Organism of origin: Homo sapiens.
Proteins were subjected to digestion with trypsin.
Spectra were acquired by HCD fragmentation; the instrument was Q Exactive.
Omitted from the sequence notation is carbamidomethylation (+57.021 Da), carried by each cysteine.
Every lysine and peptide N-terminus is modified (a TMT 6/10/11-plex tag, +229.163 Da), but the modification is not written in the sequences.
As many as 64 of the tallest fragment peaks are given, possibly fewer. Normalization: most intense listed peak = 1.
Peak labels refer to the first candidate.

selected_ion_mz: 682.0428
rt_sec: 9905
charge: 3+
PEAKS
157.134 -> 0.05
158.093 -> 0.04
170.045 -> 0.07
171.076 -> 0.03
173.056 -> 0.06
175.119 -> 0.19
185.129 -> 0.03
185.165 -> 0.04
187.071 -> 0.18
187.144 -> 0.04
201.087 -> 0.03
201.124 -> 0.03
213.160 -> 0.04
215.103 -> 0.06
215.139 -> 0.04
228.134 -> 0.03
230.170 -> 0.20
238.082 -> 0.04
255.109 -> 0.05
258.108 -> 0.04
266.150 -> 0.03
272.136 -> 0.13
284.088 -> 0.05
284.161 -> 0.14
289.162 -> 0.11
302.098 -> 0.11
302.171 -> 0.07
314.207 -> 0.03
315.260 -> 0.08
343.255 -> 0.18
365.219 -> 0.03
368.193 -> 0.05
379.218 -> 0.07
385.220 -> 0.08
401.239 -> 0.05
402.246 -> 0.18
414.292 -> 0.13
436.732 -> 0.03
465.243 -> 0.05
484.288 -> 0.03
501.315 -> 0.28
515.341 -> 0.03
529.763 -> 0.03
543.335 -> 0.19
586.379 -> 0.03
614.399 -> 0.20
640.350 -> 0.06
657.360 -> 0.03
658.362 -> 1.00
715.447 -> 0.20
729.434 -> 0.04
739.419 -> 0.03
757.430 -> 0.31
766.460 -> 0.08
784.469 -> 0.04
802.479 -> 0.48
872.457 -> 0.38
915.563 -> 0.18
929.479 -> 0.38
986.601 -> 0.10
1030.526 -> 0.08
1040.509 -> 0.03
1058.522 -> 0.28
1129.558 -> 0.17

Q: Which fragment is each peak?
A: y1 = 175.12 | y2 = 289.16 | y3 = 402.25 | y4 = 501.32 | y5 = 614.40 | y6 = 715.45 | y7 = 802.48 | y8 = 915.56 | y9 = 986.60 | b1 = 343.26 | b2 = 414.29 | b3 = 543.34 | b4 = 658.36 | b5 = 757.43 | b6 = 872.46 | b7 = 929.48 | b8 = 1058.52 | b9 = 1129.56 | y1-NH3 = 158.09 | y2-NH3 = 272.14 | y3-NH3 = 385.22 | y4-NH3 = 484.29 | y7-H2O = 784.47 | b4-H2O = 640.35 | b5-H2O = 739.42 | b8-H2O = 1040.51 | a1 = 315.26 | a3 = 515.34 | a5 = 729.43 | a8 = 1030.53 | int(AL-CO) = 157.13 | int(DG) = 173.06 | int(AL) = 185.13 | int(LV-CO) = 185.17 | int(GE) = 187.07 | int(TL-CO) = 187.14 | int(AE) = 201.09 | int(LS) = 201.12 | int(LV) = 213.16 | int(DV) = 215.10 | int(TL) = 215.14 | int(LN) = 228.13 | int(GEA) = 258.11 | int(DGE-H2O) = 284.09 | int(LST-H2O) = 284.16 | int(DGE) = 302.10 | int(LST) = 302.17 | int(TLV) = 314.21 | int(STLV) = 401.24 | cleaved tag = 230.17

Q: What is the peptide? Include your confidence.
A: IAEDVDGEALSTLVLNR
Confidence: near certain
Alternatives: none